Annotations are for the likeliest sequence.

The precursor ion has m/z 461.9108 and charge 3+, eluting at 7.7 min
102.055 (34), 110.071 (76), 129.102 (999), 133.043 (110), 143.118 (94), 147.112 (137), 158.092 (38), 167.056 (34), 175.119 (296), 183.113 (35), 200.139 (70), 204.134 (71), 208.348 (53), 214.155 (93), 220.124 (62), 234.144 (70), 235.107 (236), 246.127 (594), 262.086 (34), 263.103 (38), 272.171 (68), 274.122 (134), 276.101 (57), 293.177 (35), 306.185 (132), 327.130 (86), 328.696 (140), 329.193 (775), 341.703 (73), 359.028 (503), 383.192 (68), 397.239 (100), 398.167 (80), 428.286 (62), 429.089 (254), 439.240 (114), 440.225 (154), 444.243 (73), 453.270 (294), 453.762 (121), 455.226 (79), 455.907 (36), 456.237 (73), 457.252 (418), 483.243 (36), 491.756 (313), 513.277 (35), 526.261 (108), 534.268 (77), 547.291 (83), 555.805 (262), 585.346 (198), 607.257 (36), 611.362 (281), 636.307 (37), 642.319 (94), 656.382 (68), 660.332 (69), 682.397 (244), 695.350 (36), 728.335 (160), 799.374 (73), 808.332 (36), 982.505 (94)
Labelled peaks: 175.119 [y1] | 329.193 [y3] | 457.252 [y4] | 585.346 [y5] | 293.177 [y5(2+)] | 656.382 [y6] | 328.696 [y6(2+)] | 982.505 [y9] | 491.756 [y9(2+)] | 555.805 [y10(2+)] | 274.122 [b2] | 728.335 [b6] | 799.374 [b7] | 158.092 [y1-17] | 439.240 [y4-18] | 440.225 [y4-17] | 483.243 [y9-17(2+)] | 547.291 [y10-17(2+)] | 133.043 [a1] | 246.127 [a2] | 455.907 [p-18(3+)] | 456.237 [p-17(3+)] | 200.139 [AK internal] | 327.130 [PND internal] | 398.167 [PNDA internal] | 455.226 [KPND internal] | 526.261 [PNDAK internal]
Best hit: C[Carbamidomethyl]IKPNDAKQPGR
Reliability: 99%
Mods: carbamidomethylation on C1; Calculated mass: 1382.7089 Da; Mass error: +1.2 ppm; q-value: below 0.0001; Organism: Homo sapiens

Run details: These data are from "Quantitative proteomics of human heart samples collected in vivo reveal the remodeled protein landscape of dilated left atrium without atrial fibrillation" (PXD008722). Sample: Homo sapiens. Proteins were cut into peptides with trypsin. The instrument in this experiment was Q Exactive; ions were fragmented by HCD.